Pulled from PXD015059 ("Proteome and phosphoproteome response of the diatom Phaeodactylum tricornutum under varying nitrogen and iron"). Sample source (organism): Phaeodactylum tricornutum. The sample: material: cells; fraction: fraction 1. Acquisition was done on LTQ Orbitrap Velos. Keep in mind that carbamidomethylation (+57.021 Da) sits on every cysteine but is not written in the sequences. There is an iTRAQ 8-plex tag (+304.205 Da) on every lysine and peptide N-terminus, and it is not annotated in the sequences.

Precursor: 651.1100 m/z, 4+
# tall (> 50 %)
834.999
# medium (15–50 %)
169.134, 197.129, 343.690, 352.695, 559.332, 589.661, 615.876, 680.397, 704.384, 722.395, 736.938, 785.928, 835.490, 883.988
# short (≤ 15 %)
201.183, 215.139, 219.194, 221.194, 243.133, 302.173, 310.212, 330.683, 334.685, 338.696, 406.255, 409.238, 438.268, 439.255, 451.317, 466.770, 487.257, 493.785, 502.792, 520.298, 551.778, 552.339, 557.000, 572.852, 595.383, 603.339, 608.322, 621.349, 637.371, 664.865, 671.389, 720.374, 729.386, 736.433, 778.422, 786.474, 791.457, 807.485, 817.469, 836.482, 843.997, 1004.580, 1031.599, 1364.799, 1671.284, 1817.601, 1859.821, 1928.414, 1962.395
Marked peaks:
ion	m/z
y1	451.317
y6++	487.257
y7++	551.778
y8++	608.322
y9++	664.865
y10++	729.386
y11++	785.928
y13++	883.988
y13+++	589.661
b1	406.255
b2	520.298
b3	621.349
b4	722.395
b5	835.490
b7	1031.599
y6-H3PO4++	438.268
y7-H3PO4	1004.580
y7-H3PO4++	502.792
y8-H3PO4++	559.332
y9-H3PO4++	615.876
y10-H3PO4++	680.397
y10-H2O++	720.374
y11-H3PO4++	736.938
y12-H3PO4++	786.474
y13-H3PO4++	834.999
b3-H2O	603.339
b4-H2O	704.384
b5-H2O	817.469
a5	807.485
int(PV-CO)	169.134
int(PV)	197.129
int(TL)	215.139
int(IE)	243.133
int(LPV)	310.212
int(PVIE)	439.255
int(PVIEI)	552.339
b5 13C	836.482
Proposed peptides:
#1 TNTTLPVIEILEAGAS(+79.97)RK [0.99]
Intensity explained: 77%; Bond coverage: 12 of 17; Order not shown by the fragments: P6-V7, A13-R17